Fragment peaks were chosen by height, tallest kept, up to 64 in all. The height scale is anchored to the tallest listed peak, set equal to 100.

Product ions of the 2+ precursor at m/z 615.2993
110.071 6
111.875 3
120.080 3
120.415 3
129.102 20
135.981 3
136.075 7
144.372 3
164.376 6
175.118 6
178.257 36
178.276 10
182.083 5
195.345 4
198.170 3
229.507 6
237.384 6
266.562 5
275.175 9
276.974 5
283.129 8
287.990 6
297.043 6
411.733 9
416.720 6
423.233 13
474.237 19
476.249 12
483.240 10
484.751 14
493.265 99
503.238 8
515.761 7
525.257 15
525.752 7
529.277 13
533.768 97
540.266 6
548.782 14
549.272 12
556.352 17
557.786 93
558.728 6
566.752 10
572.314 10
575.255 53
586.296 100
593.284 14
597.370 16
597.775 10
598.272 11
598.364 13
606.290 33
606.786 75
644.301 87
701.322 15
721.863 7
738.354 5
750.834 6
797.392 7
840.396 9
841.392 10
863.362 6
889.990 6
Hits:
- DEKRDFRTY - secure
PTMs: none | Error: +0.3 ppm | Explained intensity: 54% | Bonds covered: 6 of 8 | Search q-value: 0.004 | Protein: Serine/threonine-protein kinase PLK1 (PLK1, P53350) | Residues: 554-562 | Species: Homo sapiens | Order not shown by the fragments: K3-R4, F6-R7
Assigned peaks:
imm. F 120.080
imm. Y 136.075
y1 182.083
y2 283.129
b7^2 474.237
y7-17^2 484.751
y7^2 493.265
b8-18^2 515.761
b4 529.277
y8-18^2 548.782
y8-17^2 549.272
y8^2 557.786
y4 586.296
precursor-18^2 606.290
precursor-17^2 606.786
b5 644.301
y5 701.322
y6-17 840.396
y6-17 iso1 841.392

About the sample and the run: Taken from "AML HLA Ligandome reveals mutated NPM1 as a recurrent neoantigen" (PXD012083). Derived from Homo sapiens. The peptides went into the measurement without being digested by a protease. Fragmentation = HCD.